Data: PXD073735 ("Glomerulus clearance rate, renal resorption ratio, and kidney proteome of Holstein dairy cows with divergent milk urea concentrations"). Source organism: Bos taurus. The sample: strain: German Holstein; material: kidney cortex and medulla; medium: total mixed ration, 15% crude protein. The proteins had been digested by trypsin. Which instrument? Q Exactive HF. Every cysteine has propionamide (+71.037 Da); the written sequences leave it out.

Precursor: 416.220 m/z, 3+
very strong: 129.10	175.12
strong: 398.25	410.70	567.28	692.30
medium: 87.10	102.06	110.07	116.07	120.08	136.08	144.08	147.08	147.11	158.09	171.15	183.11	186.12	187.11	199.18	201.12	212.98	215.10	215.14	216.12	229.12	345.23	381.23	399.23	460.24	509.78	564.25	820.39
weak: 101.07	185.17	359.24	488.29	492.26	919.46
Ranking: {"LDVVKQEMER": 0.99}
Formula: C52H91N15O18S; Calculated monoisotopic mass: 1245.6387 Da; Explained intensity: 42%; Stretches of unproven order: E7-E9
Ions assigned: 175.12 (y1+), 692.30 (y5+), 410.70 (y6++), 567.28 (y9++), 201.12 (a2+), 820.39 (y6+), 460.24 (y7++), 229.12 (b2+), 158.09 (y1-NH3+), 102.06 (immonium E), 509.78 (y8++), 564.25 (y4+), 919.46 (y7+), 101.07 (immonium Q)